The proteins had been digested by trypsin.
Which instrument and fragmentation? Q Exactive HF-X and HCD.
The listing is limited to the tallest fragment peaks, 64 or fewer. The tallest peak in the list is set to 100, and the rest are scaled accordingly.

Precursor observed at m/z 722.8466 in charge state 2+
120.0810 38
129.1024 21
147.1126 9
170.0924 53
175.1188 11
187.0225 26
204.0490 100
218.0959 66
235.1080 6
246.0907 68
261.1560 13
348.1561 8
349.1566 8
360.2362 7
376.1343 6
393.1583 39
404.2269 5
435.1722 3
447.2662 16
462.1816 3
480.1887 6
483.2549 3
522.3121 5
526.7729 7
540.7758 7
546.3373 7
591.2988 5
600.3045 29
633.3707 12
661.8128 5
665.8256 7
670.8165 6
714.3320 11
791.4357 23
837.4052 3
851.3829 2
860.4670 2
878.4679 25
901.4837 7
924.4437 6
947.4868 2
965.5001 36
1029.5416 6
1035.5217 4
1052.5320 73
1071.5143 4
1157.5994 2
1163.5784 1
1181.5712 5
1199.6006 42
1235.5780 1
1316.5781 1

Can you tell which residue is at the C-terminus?
Lysine, symbol K.

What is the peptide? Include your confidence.
NMFSSSGTSVSGRK, probability 99%

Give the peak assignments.
147.11 y1 +K, 360.24 y3 +GR, 447.27 y4 +S, 546.34 y5 +V, 633.37 y6 +S, 791.44 y8 +GT, 878.47 y9 +S, 965.50 y10 +S, 483.25 y10(2+), 1052.53 y11 +S, 526.77 y11(2+), 1199.60 y12 +F, 600.30 y12(2+), 665.83 y13(2+) +M, 246.09 b2 +NM, 393.16 b3 +F, 480.19 b4 +S, 129.10 y1-H2O, 947.49 y10-H2O, 591.30 y12-H2O(2+), 376.13 b3-NH3, 462.18 b4-H2O, 218.10 a2, 714.33 parent-NH3(2+), 235.11 int FS, 120.08 imm(F)

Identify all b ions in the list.
b2, b3 and b4.

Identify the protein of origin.
Nuclear pore complex protein Nup153 (Nup153, E9Q3G8), residues 1440 to 1453.

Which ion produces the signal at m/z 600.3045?
The annotation at m/z 600.3045 is y12(2+), which stands for the last 12 residues (FSSSGTSVSGRK), charge 2+.